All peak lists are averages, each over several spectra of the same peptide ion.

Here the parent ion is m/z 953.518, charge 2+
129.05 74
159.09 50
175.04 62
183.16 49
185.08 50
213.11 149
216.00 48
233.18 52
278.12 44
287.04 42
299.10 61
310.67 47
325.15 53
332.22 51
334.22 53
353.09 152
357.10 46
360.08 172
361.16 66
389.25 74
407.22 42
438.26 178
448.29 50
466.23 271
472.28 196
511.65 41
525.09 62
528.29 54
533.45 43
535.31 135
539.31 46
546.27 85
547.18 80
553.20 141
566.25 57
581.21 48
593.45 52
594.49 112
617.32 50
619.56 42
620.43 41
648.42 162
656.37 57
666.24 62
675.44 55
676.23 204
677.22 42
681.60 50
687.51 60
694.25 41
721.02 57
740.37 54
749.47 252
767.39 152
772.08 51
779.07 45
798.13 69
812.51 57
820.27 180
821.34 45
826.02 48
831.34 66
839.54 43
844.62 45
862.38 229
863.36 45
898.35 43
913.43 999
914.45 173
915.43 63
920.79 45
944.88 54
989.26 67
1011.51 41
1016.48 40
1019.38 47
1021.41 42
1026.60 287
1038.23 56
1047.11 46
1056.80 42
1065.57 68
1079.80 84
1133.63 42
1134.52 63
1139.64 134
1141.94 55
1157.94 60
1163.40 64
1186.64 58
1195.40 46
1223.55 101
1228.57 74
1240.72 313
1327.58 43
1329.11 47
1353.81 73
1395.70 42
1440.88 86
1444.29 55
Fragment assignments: {"y_9": 913.43, "y_12": 1240.72, "y_10": 1026.60, "b_5": 466.23, "b_8-H2O": 749.47, "b_9-H2O": 862.38, "y_5": 472.28, "a_5": 438.26, "y_9 isotope": 914.45, "b_7-H2O": 648.42, "b_8": 767.39, "b_4": 353.09, "b_6": 553.20, "b_6-H2O": 535.31, "y_11": 1139.64, "y_14": 1440.88, "y_13": 1353.81, "y_7": 687.51, "a_4": 325.15, "y_16^2": 826.02}
Rank 1: Q[Gln->pyro-Glu]GSPLSLTLIPESKPGNGK [99%]
Mods: cyclisation to pyroglutamate on Q1
Chemical formula: C84H140N22O28
Calculated monoisotopic mass: 1905.0207 Da
Intensity explained: 46%
Cleavages seen: 10 of 18
Source protein: Regulator of sigma-E protease RseP (rseP, P0AEH1)
Position in protein: 279-297
Organism: Escherichia coli
Stretches of unproven order: Q1-S3, P11-E12, S13-K14, P15-K19

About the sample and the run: Origin (species): Escherichia coli. The technique used to fragment the peptides was HCD. Fragment tolerance: 0.5 m/z.